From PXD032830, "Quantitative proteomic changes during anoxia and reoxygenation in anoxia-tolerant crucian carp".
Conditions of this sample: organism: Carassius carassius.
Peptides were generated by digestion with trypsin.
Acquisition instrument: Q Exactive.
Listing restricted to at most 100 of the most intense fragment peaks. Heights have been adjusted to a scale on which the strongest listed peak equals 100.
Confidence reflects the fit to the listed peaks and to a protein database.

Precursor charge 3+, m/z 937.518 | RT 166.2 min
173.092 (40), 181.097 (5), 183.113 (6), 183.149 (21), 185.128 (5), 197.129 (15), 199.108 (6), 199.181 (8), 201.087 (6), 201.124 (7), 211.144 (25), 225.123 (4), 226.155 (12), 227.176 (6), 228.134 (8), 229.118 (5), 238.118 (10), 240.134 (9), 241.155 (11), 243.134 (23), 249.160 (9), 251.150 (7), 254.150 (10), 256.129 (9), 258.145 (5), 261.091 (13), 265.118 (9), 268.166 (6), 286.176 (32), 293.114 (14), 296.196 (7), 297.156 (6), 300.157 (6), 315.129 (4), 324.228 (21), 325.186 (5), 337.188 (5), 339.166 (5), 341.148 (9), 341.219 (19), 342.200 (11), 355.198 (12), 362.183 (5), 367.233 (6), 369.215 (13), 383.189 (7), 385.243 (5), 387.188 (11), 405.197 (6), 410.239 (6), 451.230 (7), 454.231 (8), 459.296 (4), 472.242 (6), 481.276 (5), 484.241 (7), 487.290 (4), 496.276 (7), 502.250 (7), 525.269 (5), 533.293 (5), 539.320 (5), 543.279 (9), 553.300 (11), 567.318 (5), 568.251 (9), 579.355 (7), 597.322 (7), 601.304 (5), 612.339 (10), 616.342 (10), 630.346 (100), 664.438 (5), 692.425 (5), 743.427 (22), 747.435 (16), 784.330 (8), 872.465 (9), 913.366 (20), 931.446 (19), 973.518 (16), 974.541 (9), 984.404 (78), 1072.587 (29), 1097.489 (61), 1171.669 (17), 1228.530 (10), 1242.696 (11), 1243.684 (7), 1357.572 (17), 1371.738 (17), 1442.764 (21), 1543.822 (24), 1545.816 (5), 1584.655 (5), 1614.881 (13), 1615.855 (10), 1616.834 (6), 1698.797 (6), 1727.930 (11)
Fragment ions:
405.20 y3
533.29 y4
630.35 y5
743.43 y6
872.47 y7
973.52 y8
1072.59 y9
1171.67 y10
1242.70 y11
1371.74 y12
1442.76 y13
1543.82 y14
1727.93 y16
173.09 b2
286.18 b3
258.15 y2-H2O
387.19 y3-H2O
612.34 y5-H2O
268.17 b3-H2O
496.28 b5-H2O
567.32 b6-H2O
228.13 int AGV
300.16 int LDA
315.13 int DAAG
337.19 int PKE-H2O
342.20 int LLD
355.20 int PKE
385.24 int ASLL
484.24 int PKEE
Candidates, best first:
  TALLDAAGVASLLATAEAVVTEIPKEEK - 99%
Molecular formula: C124H212N30O43
Monoisotopic mass: 2809.5325 Da
Explained intensity: 37%
Cleavages seen: 15 of 27
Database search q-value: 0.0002
Precursor neutral mass: 2809.532 Da